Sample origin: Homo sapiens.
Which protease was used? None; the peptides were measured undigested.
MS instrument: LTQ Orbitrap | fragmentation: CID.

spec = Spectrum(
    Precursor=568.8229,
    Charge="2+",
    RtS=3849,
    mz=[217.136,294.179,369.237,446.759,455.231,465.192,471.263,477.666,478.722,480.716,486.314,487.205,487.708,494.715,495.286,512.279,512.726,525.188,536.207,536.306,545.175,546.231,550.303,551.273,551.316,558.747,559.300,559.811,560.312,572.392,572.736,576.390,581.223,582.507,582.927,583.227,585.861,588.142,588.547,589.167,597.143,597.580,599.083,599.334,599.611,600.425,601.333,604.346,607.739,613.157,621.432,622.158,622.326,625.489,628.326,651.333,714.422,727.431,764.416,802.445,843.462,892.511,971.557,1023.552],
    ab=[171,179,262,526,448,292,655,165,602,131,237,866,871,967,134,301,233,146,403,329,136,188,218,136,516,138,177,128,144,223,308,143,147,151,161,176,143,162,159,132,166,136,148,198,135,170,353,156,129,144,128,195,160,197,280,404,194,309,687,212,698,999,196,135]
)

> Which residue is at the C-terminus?
The residue is phenylalanine (F).

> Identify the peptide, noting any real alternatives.
1. IMKIDIEKF, probability 99%

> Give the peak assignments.
ion	m/z
a2	217.136
y2	294.179
y7^2	446.759
b4	486.314
y8^2	512.279
y4	536.306
p-H2O^2	559.811
p-NH3^2	560.312
b5	601.333
y5	651.333
b6	714.422
y6	764.416
b7	843.462
y7	892.511
b8	971.557
y8	1023.552

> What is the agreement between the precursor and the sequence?
Referenced to the computed m/z of 568.8228, the error is +0.1 ppm.